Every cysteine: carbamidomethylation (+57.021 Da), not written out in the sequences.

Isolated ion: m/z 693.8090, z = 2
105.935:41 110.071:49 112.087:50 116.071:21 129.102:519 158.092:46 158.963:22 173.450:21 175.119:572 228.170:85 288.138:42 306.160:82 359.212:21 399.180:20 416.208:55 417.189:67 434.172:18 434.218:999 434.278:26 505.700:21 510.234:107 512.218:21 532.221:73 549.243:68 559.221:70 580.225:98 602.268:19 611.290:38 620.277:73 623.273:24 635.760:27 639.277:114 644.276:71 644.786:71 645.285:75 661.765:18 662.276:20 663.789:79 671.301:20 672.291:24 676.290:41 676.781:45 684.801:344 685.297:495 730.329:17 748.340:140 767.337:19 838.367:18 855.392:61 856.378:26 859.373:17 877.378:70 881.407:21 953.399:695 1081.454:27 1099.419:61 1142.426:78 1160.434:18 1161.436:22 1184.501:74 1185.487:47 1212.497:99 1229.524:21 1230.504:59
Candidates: {"VKMEEQADQMR with a sodium ion in place of a proton (+21.982 Da) (unlocalised)": 0.90}
Peak identities: [(112.09, "immonium R-NH3"), (158.09, "y1-NH3"), (175.12, "y1"), (228.17, "b2"), (306.16, "y2"), (359.21, "b3"), (416.21, "y3-H2O"), (417.19, "y3-NH3"), (434.22, "y3"), (505.70, "y8-H2O²⁺"), (510.23, "b4"), (532.22, "y4-NH3"), (549.24, "y4"), (580.23, "y9²⁺"), (602.27, "y5-H2O"), (620.28, "y5"), (635.76, "y10-NH3²⁺"), (639.28, "b5"), (644.28, "y10²⁺"), (684.80, "precursor-H2O²⁺"), (685.30, "precursor-NH3²⁺"), (730.33, "y6-H2O"), (748.34, "y6"), (767.34, "b6"), (838.37, "b7"), (859.37, "y7-H2O"), (877.38, "y7"), (953.40, "b8"), (1081.45, "b9"), (1142.43, "y9-NH3"), (1184.50, "a10"), (1212.50, "b10")]

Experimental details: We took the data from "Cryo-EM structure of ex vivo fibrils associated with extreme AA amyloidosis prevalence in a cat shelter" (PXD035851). Sample origin: Felis catus. Recorded for this sample: strain: domestic short hair; material: kidney; health: AA amyloidosis with renal failure; setting: animal shelter. Enzyme: trypsin. Spectra from Q Exactive, fragmentation method HCD.